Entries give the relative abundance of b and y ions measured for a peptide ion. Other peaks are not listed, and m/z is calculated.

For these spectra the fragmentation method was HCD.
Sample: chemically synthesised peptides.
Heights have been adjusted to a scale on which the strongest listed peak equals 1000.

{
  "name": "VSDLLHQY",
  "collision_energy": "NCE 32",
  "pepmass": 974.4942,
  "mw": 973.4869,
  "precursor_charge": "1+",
  "ms2": [
  {"moz": 182.081, "ab": 50, "ion": "y1"},
  {"moz": 187.108, "ab": 70, "ion": "b2"},
  {"moz": 302.135, "ab": 650, "ion": "b3"},
  {"moz": 310.140, "ab": 230, "ion": "y2"},
  {"moz": 415.219, "ab": 390, "ion": "b4"},
  {"moz": 447.199, "ab": 1000, "ion": "y3"},
  {"moz": 528.303, "ab": 240, "ion": "b5"},
  {"moz": 560.283, "ab": 120, "ion": "y4"},
  {"moz": 665.362, "ab": 650, "ion": "b6"},
  {"moz": 673.367, "ab": 70, "ion": "y5"},
  {"moz": 788.394, "ab": 60, "ion": "y6"},
  {"moz": 793.420, "ab": 370, "ion": "b7"}
]
}

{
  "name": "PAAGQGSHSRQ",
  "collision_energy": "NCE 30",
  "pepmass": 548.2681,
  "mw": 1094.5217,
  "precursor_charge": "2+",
  "ms2": [
  {"moz": 147.076, "ab": 140, "ion": "y1"},
  {"moz": 169.097, "ab": 770, "ion": "b2"},
  {"moz": 240.134, "ab": 540, "ion": "b3"},
  {"moz": 297.156, "ab": 200, "ion": "b4"},
  {"moz": 303.178, "ab": 60, "ion": "y2"},
  {"moz": 390.210, "ab": 260, "ion": "y3"},
  {"moz": 400.194, "ab": 100, "ion": "y7^2+"},
  {"moz": 425.214, "ab": 180, "ion": "b5"},
  {"moz": 428.705, "ab": 200, "ion": "y8^2+"},
  {"moz": 464.223, "ab": 1000, "ion": "y9^2+"},
  {"moz": 475.234, "ab": 330, "ion": "b10^2+"},
  {"moz": 499.742, "ab": 840, "ion": "y10^2+"},
  {"moz": 527.268, "ab": 360, "ion": "y4"},
  {"moz": 569.268, "ab": 80, "ion": "b7"},
  {"moz": 614.300, "ab": 220, "ion": "y5"},
  {"moz": 671.322, "ab": 760, "ion": "y6"},
  {"moz": 706.327, "ab": 90, "ion": "b8"},
  {"moz": 799.381, "ab": 290, "ion": "y7"},
  {"moz": 856.402, "ab": 680, "ion": "y8"},
  {"moz": 927.439, "ab": 900, "ion": "y9"},
  {"moz": 998.476, "ab": 340, "ion": "y10"}
]
}

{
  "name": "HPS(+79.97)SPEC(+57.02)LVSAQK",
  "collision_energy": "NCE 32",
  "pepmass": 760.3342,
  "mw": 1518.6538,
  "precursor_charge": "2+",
  "ms2": [
  {"moz": 147.113, "ab": 160, "ion": "y1"},
  {"moz": 235.119, "ab": 1000, "ion": "b2"},
  {"moz": 275.171, "ab": 120, "ion": "y2"},
  {"moz": 346.208, "ab": 120, "ion": "y3"},
  {"moz": 433.241, "ab": 420, "ion": "y4"},
  {"moz": 438.141, "ab": 40, "ion": "b7^2+"},
  {"moz": 489.149, "ab": 30, "ion": "b4"},
  {"moz": 494.683, "ab": 30, "ion": "b8^2+"},
  {"moz": 516.263, "ab": 50, "ion": "y9^2+"},
  {"moz": 532.309, "ab": 90, "ion": "y5"},
  {"moz": 645.393, "ab": 40, "ion": "y6"},
  {"moz": 691.805, "ab": 80, "ion": "y12^2+"},
  {"moz": 715.245, "ab": 40, "ion": "b6"},
  {"moz": 805.424, "ab": 80, "ion": "y7"},
  {"moz": 875.275, "ab": 90, "ion": "b7"},
  {"moz": 934.466, "ab": 40, "ion": "y8"},
  {"moz": 988.359, "ab": 110, "ion": "b8"},
  {"moz": 1031.519, "ab": 210, "ion": "y9"},
  {"moz": 1087.428, "ab": 50, "ion": "b9"},
  {"moz": 1118.551, "ab": 170, "ion": "y10"},
  {"moz": 1285.549, "ab": 110, "ion": "y11"}
]
}

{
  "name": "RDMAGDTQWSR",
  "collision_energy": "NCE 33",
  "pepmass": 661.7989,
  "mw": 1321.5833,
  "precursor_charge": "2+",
  "ms2": [
  {"moz": 175.119, "ab": 410, "ion": "y1"},
  {"moz": 262.151, "ab": 70, "ion": "y2"},
  {"moz": 272.135, "ab": 240, "ion": "b2"},
  {"moz": 374.158, "ab": 20, "ion": "b7^2+"},
  {"moz": 403.176, "ab": 40, "ion": "b3"},
  {"moz": 438.187, "ab": 10, "ion": "b8^2+"},
  {"moz": 448.230, "ab": 50, "ion": "y3"},
  {"moz": 474.213, "ab": 40, "ion": "b4"},
  {"moz": 531.234, "ab": 60, "ion": "b5"},
  {"moz": 576.289, "ab": 40, "ion": "y4"},
  {"moz": 646.261, "ab": 1000, "ion": "b6"},
  {"moz": 677.337, "ab": 950, "ion": "y5"},
  {"moz": 747.309, "ab": 80, "ion": "b7"},
  {"moz": 792.363, "ab": 30, "ion": "y6"},
  {"moz": 849.385, "ab": 90, "ion": "y7"},
  {"moz": 875.368, "ab": 300, "ion": "b8"},
  {"moz": 920.422, "ab": 90, "ion": "y8"},
  {"moz": 1051.463, "ab": 250, "ion": "y9"},
  {"moz": 1061.447, "ab": 100, "ion": "b9"},
  {"moz": 1148.479, "ab": 90, "ion": "b10"},
  {"moz": 1166.490, "ab": 200, "ion": "y10"}
]
}

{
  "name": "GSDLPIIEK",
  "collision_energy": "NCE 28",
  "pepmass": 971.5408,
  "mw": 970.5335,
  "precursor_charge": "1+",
  "ms2": [
  {"moz": 147.113, "ab": 30, "ion": "y1"},
  {"moz": 260.088, "ab": 90, "ion": "b3"},
  {"moz": 276.155, "ab": 70, "ion": "y2"},
  {"moz": 373.172, "ab": 130, "ion": "b4"},
  {"moz": 389.239, "ab": 300, "ion": "y3"},
  {"moz": 470.225, "ab": 230, "ion": "b5"},
  {"moz": 502.324, "ab": 20, "ion": "y4"},
  {"moz": 583.309, "ab": 380, "ion": "b6"},
  {"moz": 599.376, "ab": 1000, "ion": "y5"},
  {"moz": 696.393, "ab": 210, "ion": "b7"},
  {"moz": 712.460, "ab": 290, "ion": "y6"},
  {"moz": 825.435, "ab": 100, "ion": "b8"},
  {"moz": 827.487, "ab": 30, "ion": "y7"}
]
}

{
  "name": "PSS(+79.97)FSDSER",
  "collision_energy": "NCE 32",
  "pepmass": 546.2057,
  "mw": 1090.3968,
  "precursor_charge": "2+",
  "ms2": [
  {"moz": 175.119, "ab": 300, "ion": "y1"},
  {"moz": 185.092, "ab": 490, "ion": "b2"},
  {"moz": 304.162, "ab": 40, "ion": "y2"},
  {"moz": 352.090, "ab": 230, "ion": "b3"},
  {"moz": 370.664, "ab": 20, "ion": "y6^2+"},
  {"moz": 391.194, "ab": 670, "ion": "y3"},
  {"moz": 506.221, "ab": 410, "ion": "y4"},
  {"moz": 593.253, "ab": 1000, "ion": "y5"},
  {"moz": 701.218, "ab": 60, "ion": "b6"},
  {"moz": 740.321, "ab": 660, "ion": "y6"},
  {"moz": 907.319, "ab": 270, "ion": "y7"},
  {"moz": 994.351, "ab": 250, "ion": "y8"}
]
}

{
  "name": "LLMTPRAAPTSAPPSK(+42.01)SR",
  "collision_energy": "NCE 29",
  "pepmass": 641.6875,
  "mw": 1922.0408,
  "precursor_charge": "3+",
  "ms2": [
  {"moz": 175.119, "ab": 20, "ion": "y1"},
  {"moz": 227.175, "ab": 260, "ion": "b2"},
  {"moz": 308.674, "ab": 120, "ion": "y5^2+"},
  {"moz": 357.201, "ab": 970, "ion": "y6^2+"},
  {"moz": 459.264, "ab": 20, "ion": "b4"},
  {"moz": 519.289, "ab": 80, "ion": "y4"},
  {"moz": 535.285, "ab": 10, "ion": "y10^2+"},
  {"moz": 556.316, "ab": 20, "ion": "b5"},
  {"moz": 570.316, "ab": 10, "ion": "b11^2+"},
  {"moz": 616.341, "ab": 530, "ion": "y5"},
  {"moz": 713.394, "ab": 1000, "ion": "y6"},
  {"moz": 732.900, "ab": 120, "ion": "y14^2+"},
  {"moz": 783.423, "ab": 160, "ion": "y15^2+"},
  {"moz": 784.431, "ab": 90, "ion": "y7"},
  {"moz": 848.944, "ab": 650, "ion": "y16^2+"},
  {"moz": 854.492, "ab": 120, "ion": "b8"},
  {"moz": 871.463, "ab": 80, "ion": "y8"},
  {"moz": 905.486, "ab": 80, "ion": "y17^2+"},
  {"moz": 1052.592, "ab": 40, "ion": "b10"},
  {"moz": 1069.564, "ab": 20, "ion": "y10"},
  {"moz": 1139.624, "ab": 70, "ion": "b11"},
  {"moz": 1210.661, "ab": 300, "ion": "b12"}
]
}

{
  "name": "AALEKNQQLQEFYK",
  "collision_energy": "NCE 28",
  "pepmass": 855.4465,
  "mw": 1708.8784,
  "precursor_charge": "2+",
  "ms2": [
  {"moz": 143.081, "ab": 110, "ion": "b2"},
  {"moz": 147.113, "ab": 290, "ion": "y1"},
  {"moz": 256.166, "ab": 460, "ion": "b3"},
  {"moz": 310.176, "ab": 630, "ion": "y2"},
  {"moz": 385.208, "ab": 450, "ion": "b4"},
  {"moz": 457.245, "ab": 520, "ion": "y3"},
  {"moz": 513.303, "ab": 130, "ion": "b5"},
  {"moz": 562.807, "ab": 110, "ion": "b10^2+"},
  {"moz": 586.287, "ab": 390, "ion": "y4"},
  {"moz": 627.346, "ab": 570, "ion": "b6"},
  {"moz": 663.346, "ab": 690, "ion": "y10^2+"},
  {"moz": 700.862, "ab": 120, "ion": "b12^2+"},
  {"moz": 714.346, "ab": 400, "ion": "y5"},
  {"moz": 727.867, "ab": 420, "ion": "y11^2+"},
  {"moz": 755.405, "ab": 180, "ion": "b7"},
  {"moz": 782.394, "ab": 80, "ion": "b13^2+"},
  {"moz": 784.409, "ab": 660, "ion": "y12^2+"},
  {"moz": 819.928, "ab": 190, "ion": "y13^2+"},
  {"moz": 827.430, "ab": 390, "ion": "y6"},
  {"moz": 883.463, "ab": 210, "ion": "b8"},
  {"moz": 955.488, "ab": 330, "ion": "y7"},
  {"moz": 996.547, "ab": 290, "ion": "b9"},
  {"moz": 1083.547, "ab": 350, "ion": "y8"},
  {"moz": 1124.606, "ab": 160, "ion": "b10"},
  {"moz": 1197.590, "ab": 1000, "ion": "y9"},
  {"moz": 1253.648, "ab": 260, "ion": "b11"},
  {"moz": 1325.685, "ab": 370, "ion": "y10"},
  {"moz": 1400.717, "ab": 180, "ion": "b12"},
  {"moz": 1454.727, "ab": 150, "ion": "y11"},
  {"moz": 1563.780, "ab": 30, "ion": "b13"}
]
}